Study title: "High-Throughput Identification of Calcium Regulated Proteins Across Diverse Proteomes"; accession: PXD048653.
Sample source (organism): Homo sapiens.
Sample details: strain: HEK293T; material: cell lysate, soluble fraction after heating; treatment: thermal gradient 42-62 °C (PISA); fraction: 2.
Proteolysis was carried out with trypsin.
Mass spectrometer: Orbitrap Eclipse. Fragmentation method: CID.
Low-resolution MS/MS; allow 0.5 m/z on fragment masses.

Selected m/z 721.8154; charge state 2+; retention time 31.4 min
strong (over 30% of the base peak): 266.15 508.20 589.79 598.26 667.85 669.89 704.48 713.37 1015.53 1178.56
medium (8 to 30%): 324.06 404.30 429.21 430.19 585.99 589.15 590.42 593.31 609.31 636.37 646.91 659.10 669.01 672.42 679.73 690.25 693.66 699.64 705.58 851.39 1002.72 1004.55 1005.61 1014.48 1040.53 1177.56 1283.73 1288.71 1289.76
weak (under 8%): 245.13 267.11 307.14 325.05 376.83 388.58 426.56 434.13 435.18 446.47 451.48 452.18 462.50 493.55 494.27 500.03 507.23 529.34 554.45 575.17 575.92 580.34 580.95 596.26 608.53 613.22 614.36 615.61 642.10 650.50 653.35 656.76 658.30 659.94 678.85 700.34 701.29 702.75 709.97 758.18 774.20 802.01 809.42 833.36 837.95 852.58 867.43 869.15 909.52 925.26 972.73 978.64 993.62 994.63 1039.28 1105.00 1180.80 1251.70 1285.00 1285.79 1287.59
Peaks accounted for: 266.15 is y_2 +C[Carbamidomethyl]S, 429.21 is y_3 +Y, 1039.28 is y_8, 404.30 is b_1 +[TMTpro]-V, 851.39 is b_5, 1014.48 is b_6 +Y, 1177.56 is b_7 +Y, 833.36 is b_5-H2O, 852.58 is b_5 isotope
Proposed peptide: [TMTpro]-VDGM[Oxidation]QYYC[Carbamidomethyl]S
Confidence in the match: good
Modifications: a TMTpro tag on the N-terminus, oxidation on M4 and carbamidomethylation on C8
Elemental formula: C55[13C]7H92N12[15N]2O21S2
Error: -1.1 ppm
Matched intensity: 10%
Bond coverage: 4 of 8
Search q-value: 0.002
Source protein: Putative E3 ubiquitin-protein ligase UBR7 (UBR7, Q8N806)
Position in protein: 417-425
Protein's organism: Homo sapiens
Observed mass: 1441.616 Da
Order not shown by the fragments: D2-Q5, C8-S9